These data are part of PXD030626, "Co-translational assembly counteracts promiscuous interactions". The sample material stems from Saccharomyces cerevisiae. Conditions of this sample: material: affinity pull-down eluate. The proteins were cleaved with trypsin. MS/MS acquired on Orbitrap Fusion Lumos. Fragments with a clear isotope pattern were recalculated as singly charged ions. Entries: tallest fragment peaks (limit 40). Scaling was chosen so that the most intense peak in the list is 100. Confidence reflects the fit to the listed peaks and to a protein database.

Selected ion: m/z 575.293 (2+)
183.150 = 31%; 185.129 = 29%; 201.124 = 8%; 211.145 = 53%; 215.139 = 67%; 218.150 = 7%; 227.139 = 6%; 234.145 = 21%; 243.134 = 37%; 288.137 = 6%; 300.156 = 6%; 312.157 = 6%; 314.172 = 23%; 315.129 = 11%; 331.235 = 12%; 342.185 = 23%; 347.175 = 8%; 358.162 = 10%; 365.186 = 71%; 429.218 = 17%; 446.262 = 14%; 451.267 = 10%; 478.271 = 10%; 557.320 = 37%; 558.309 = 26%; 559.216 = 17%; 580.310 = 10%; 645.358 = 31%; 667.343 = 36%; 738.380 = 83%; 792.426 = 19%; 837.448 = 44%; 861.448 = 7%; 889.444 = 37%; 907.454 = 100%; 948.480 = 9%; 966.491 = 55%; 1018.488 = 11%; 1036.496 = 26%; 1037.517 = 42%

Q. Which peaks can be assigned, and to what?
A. 907.45 (y_8), 215.14 (a_2), 889.44 (y_8-H2O), 243.13 (b_2), 645.36 (y_6), 1036.50 (y_9), 792.43 (y_7), 446.26 (y_4), 331.24 (y_3), 315.13 (AQD internal), 1018.49 (y_9-H2O), 358.16 (b_3), 201.12 (y_2-NH3), 347.18 (FAQ internal), 218.15 (y_2), 300.16 (DLA internal)

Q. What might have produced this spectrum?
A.
* LES[+27.9949]FAQDLAK - 0.90

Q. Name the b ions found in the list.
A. b2 and b3.

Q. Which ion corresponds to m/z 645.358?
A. mz=645.358; ion=y_6; description=the last 6 residues (AQDLAK), charge 1+